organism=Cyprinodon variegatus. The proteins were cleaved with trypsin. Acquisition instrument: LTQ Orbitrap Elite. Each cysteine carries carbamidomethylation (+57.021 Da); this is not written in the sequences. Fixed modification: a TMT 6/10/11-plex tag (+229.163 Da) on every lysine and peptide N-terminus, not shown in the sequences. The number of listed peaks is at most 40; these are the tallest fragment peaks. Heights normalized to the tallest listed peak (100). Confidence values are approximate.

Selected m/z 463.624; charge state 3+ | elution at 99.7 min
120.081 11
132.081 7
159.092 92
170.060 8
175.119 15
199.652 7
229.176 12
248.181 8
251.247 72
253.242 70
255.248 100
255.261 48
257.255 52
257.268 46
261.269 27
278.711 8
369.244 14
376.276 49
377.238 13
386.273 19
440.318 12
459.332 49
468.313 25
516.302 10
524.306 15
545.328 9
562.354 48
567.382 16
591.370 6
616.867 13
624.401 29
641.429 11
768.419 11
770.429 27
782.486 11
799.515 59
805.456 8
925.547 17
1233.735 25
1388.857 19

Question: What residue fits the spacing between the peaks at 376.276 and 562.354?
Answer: The gap comes to 186.078. The residue that fits is tryptophan (W), residue mass 186.079.

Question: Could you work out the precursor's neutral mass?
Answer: Neutral mass = 3 × (m/z − 1.00728) = 1387.850 Da.

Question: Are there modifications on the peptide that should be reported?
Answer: Modifications to report: none.

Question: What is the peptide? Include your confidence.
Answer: RVVGWWK (0.99)

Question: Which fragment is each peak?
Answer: y1 +K (376.28) | y2 +W (562.35) | y4 +GW (805.46) | b1 +R (386.27) | b4 +VVG (641.43) | y2-NH3 (545.33) | b2-NH3 (468.31) | b3-NH3 (567.38) | b4-NH3 (624.40) | precursor (1388.86) | immonium W (159.09)

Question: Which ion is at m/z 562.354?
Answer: At m/z 562.354 the ion is y2, which denotes the last 2 residues (WK), charge 1+.

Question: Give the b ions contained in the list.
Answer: b1 and b4.